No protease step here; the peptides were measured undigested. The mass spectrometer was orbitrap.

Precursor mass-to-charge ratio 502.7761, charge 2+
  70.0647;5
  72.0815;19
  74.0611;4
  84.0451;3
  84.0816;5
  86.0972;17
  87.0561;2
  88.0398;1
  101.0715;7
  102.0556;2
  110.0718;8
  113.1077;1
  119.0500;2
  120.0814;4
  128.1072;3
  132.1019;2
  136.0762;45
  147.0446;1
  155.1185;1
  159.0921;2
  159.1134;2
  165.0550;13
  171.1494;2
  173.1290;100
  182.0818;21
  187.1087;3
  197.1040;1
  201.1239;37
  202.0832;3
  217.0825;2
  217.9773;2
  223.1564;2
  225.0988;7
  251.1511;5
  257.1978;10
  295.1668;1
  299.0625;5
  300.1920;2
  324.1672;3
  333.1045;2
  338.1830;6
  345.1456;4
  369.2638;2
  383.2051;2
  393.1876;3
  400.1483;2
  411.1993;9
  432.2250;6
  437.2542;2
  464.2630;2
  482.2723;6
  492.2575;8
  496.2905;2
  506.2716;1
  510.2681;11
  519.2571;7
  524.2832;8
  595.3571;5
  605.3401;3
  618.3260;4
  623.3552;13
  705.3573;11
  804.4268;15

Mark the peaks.
182.0818 [y1], 295.1668 [y2], 432.2250 [y3], 519.2571 [y4], 618.3260 [y5], 705.3573 [y6], 804.4268 [y7], 201.1239 [b2], 300.1920 [b3], 74.0611 [a1], 173.1290 [a2], 159.1134 [int(VS-CO)], 187.1087 [int(VS)], 197.1040 [int(SH-CO)], 223.1564 [int(HI-CO)], 225.0988 [int(SH)], 251.1511 [int(HI)], 324.1672 [int(VSH)], 338.1830 [int(SHI)], 411.1993 [int(SVSH)], 437.2542 [int(VSHI)], 72.0815 [imm V], 86.0972 [imm L/I], 110.0718 [imm H], 136.0762 [imm Y]

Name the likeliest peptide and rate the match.
1. TVVSVSHIY: 99%

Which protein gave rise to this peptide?
Diacylglycerol kinase theta (DGKQ, P52824), residues 528 to 536.

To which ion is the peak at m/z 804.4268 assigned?
It is y7 at m/z 804.4268: the last 7 residues (VSVSHIY), charge 1+.